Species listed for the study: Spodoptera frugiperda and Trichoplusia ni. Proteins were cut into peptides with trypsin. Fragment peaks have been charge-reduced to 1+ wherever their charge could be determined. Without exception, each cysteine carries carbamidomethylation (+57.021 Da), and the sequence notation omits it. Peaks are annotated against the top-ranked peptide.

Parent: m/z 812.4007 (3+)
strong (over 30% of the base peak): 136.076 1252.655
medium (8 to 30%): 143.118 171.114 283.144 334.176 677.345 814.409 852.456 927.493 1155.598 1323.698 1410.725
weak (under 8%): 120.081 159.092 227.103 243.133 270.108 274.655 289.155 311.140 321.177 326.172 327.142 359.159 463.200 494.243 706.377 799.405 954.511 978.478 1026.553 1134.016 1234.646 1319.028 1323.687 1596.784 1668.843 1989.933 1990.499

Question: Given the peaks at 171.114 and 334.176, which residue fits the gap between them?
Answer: The gap comes to 163.062. The residue that fits is tyrosine (Y), residue mass 163.063.

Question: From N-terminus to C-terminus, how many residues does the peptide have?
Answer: Peptide length = 23 residues.

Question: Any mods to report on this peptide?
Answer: No, none.

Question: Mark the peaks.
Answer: 321.177 -> y_3 +SSK | 677.345 -> y_7 | 814.409 -> y_8 +H | 927.493 -> y_9 +I | 1026.553 -> y_10 +V | 1155.598 -> y_11 +E | 1252.655 -> y_12 +P | 1323.687 -> y_13 +A | 1410.725 -> y_14 +S | 1596.784 -> y_15 +W | 171.114 -> b_2 +AV | 334.176 -> b_3 +Y | 1234.646 -> y_12-H2O | 143.118 -> a_2 | 227.103 -> int(PE) | 243.133 -> int(EI) | 283.144 -> int(YF-CO) | 311.140 -> int(YF) | 326.172 -> int(PEV) | 359.159 -> int(GTEA) | 120.081 -> imm. F | 136.076 -> imm. Y | 159.092 -> imm. W

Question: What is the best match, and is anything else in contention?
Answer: AVYFGTEAWSAPEVIHGGEISSK
P(correct): 0.99
Competing matches: none close